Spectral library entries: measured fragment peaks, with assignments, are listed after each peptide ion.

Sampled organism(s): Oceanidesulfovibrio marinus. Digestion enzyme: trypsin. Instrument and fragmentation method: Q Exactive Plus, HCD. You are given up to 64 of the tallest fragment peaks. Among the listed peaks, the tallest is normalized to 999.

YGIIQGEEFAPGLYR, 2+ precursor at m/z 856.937
(101.07, 118) "imm. Q",
(102.06, 246) "imm. E",
(136.08, 164) "imm. Y",
(175.12, 194) "y1",
(183.11, 126),
(199.07, 183),
(201.12, 147),
(216.10, 205),
(217.08, 265),
(221.09, 370) "b2",
(230.17, 506),
(242.15, 195),
(258.11, 188),
(294.14, 122),
(294.17, 316),
(312.15, 285),
(330.17, 126),
(334.18, 789) "b3",
(358.20, 231),
(376.28, 870),
(419.26, 124),
(422.72, 594),
(423.22, 677),
(445.26, 175),
(479.26, 286),
(479.76, 350),
(505.32, 617),
(513.77, 187),
(514.28, 265),
(516.30, 474),
(523.28, 156),
(576.36, 999),
(578.80, 113),
(587.34, 500),
(605.34, 537) "y5",
(675.42, 364),
(676.37, 205) "y6",
(715.39, 432),
(790.45, 568),
(791.45, 586),
(823.45, 235) "y7",
(825.41, 850),
(844.44, 739),
(845.44, 739),
(889.52, 215),
(890.52, 262),
(952.49, 193) "y8",
(957.52, 265),
(958.52, 379),
(991.57, 133),
(1045.56, 138),
(1081.53, 115) "y9",
(1105.61, 113),
(1138.55, 719) "y10",
(1173.60, 145),
(1174.60, 273),
(1175.60, 278),
(1249.59, 223) "y11-17",
(1266.61, 337) "y11",
(1279.68, 128),
(1280.68, 135),
(1287.68, 139),
(1288.68, 141),
(1379.69, 110) "y12"
Confidence: very strong, 99%